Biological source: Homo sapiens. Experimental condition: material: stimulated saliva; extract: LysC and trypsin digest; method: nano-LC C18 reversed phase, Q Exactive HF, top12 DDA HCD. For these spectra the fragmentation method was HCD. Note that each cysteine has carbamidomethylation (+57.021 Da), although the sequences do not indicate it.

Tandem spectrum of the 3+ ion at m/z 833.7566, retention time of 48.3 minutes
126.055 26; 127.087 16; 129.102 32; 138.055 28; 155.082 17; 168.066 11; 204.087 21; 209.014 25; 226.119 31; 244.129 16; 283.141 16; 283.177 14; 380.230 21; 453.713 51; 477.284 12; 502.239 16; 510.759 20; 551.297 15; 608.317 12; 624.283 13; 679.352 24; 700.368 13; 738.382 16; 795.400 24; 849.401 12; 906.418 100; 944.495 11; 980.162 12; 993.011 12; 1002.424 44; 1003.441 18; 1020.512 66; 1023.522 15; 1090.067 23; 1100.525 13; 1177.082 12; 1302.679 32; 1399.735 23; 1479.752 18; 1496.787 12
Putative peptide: [Acetyl]-PQGGNKPQGPPPPGKPQGPPPQGDK
Conf.: strong
Modified residues: acetylation on the N-terminus
Elemental formula: C110H171N33O34
Matched intensity: 43%
Bond coverage: 7 of 24
Neutral mass: 2498.248 Da
Order taken from the database: P1-P10, P13-K15, P16-Q17, P19-D24
Fragment annotation: [(738.382, "y7"), (795.400, "y8 +G"), (1020.512, "y10 +PQ"), (510.759, "y10++"), (1302.679, "y13 +PGK"), (1399.735, "y14 +P"), (700.368, "y14++"), (1496.787, "y15 +P"), (1177.082, "b24++"), (129.102, "y1-H2O"), (244.129, "y2-H2O"), (127.087, "int(GP-CO)"), (155.082, "int(GP)"), (226.119, "int(PQ)"), (283.141, "int(PQG)"), (283.177, "int(PGK)"), (380.230, "int(PPGK)"), (477.284, "int(PPPGK)")]